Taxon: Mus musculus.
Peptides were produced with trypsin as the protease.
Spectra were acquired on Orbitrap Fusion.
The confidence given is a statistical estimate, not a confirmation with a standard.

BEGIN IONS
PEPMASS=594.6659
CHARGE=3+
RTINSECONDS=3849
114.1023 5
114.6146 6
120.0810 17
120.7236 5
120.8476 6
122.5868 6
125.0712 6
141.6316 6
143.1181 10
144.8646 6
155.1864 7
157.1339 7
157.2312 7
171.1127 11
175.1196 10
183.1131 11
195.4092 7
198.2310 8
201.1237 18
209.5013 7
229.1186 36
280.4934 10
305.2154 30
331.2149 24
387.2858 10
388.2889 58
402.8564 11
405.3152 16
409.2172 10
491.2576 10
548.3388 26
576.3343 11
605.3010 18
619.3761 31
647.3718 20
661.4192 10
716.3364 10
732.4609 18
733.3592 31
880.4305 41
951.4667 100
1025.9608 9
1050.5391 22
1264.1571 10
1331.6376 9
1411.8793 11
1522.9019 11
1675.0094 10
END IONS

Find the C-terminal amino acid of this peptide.
Arginine, i.e. R.

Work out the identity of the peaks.
175.1196 [y1 +R], 491.2576 [y4 +SQT], 605.3010 [y5 +N], 733.3592 [y6 +Q], 880.4305 [y7 +F], 951.4667 [y8 +A], 1050.5391 [y9 +V], 229.1186 [b2 +ID], 661.4192 [b3 +K[+304.2071]], 331.2149 [b3^2], 732.4609 [b4 +A], 716.3364 [y6-NH3], 201.1237 [a2], 143.1181 [internal AV-CO], 171.1127 [internal AV], 548.3388 [internal DK[+304.2071]], 619.3761 [internal DK[+304.2071]A], 120.0810 [imm(F)], 305.2154 [whole tag]

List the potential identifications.
IDK[+304.2071]AVAFQNSQTR (prob. 99%)

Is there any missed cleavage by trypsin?
1 in total, after K3.